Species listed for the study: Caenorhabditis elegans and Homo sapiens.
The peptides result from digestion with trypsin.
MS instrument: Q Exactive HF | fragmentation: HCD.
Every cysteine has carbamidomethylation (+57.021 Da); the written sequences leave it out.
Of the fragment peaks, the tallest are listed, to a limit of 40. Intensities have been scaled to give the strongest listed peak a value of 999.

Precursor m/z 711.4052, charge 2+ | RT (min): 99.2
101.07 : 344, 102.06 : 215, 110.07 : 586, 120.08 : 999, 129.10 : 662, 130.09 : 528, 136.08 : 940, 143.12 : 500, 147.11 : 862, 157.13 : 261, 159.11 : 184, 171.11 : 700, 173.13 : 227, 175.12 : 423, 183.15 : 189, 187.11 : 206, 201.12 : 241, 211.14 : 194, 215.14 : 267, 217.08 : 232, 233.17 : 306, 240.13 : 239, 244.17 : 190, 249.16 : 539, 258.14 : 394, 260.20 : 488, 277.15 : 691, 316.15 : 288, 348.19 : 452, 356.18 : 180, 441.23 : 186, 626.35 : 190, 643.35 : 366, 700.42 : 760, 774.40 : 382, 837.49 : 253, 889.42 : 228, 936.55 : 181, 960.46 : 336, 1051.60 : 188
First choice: VASLDVHPTIELK - 0.99
Theoretical neutral mass: 1420.7926 Da
Precursor mass error: +2.3 ppm
Bond coverage: 7 of 12
Stretches of unproven order: V1-A2, L4-D5, P8-E11
Assigned peaks:
  102.06 imm(E)
  110.07 imm(H)
  129.10 y1-H2O
  130.09 y1-NH3
  143.12 a2
  147.11 y1
  171.11 b2
  240.13 b3-H2O
  258.14 b3
  260.20 y2
  316.15 int. SLD
  441.23 int. PTIE
  626.35 y11++
  700.42 y6
  837.49 y7
  936.55 y8